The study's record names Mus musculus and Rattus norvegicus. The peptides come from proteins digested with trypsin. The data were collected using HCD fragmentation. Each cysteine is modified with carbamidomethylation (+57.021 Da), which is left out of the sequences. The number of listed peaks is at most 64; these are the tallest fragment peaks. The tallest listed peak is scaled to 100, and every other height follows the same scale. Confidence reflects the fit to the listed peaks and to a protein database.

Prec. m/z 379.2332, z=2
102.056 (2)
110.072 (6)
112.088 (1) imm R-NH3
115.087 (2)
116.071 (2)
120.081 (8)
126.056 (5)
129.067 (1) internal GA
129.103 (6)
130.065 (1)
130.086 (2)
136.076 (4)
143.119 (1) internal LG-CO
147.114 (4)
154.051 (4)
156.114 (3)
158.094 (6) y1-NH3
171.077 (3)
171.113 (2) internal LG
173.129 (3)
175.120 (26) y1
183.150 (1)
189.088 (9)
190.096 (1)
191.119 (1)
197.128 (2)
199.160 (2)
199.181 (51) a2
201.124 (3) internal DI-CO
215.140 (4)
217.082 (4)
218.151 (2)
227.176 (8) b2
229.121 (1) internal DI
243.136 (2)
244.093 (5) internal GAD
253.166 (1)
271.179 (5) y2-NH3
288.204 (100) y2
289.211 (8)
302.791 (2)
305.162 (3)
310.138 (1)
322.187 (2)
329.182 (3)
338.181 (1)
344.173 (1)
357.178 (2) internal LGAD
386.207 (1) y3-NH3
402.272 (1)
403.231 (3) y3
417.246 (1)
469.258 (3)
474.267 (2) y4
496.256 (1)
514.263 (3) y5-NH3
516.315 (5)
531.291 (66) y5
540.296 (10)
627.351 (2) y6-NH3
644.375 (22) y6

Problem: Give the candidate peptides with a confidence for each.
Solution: LLGADIR
Confidence: probable
Lower-ranked matches: ILGADLR (outside chance)
These differ only by I and L, which have the same mass.

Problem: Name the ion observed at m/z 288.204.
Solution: m/z: 288.204 | Ion: y2 | Description: the last 2 residues (IR), charge 1+